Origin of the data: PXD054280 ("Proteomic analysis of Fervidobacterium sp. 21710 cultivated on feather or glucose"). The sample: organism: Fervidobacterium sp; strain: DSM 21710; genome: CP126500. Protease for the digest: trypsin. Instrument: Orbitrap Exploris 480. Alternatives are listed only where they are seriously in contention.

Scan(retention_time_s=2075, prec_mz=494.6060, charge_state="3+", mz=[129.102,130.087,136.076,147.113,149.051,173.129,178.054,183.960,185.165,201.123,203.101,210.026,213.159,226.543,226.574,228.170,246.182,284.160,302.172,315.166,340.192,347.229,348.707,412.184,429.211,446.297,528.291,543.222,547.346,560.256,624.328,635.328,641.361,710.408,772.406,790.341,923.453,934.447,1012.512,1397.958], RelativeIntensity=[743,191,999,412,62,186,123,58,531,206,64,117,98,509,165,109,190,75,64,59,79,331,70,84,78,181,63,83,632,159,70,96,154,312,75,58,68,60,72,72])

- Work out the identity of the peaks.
  129.102 = y1-H2O | 130.087 = y1-NH3 | 136.076 = immonium Y | 147.113 = y1 | 173.129 = internal TV-CO | 185.165 = a2 | 201.123 = internal TV | 213.159 = b2 | 228.170 = y2-H2O | 246.182 = y2 | 284.160 = internal TVT-H2O | 302.172 = internal TVT | 315.166 = internal KEG | 347.229 = y3 | 429.211 = internal KEGN | 446.297 = y4 | 547.346 = y5 | 624.328 = b6-NH3 | 635.328 = y11^2 | 641.361 = b6 | 710.408 = y6 | 772.406 = b7 | 1012.512 = y9

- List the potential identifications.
  LVKEGNMYTVTVK
Confidence: near certain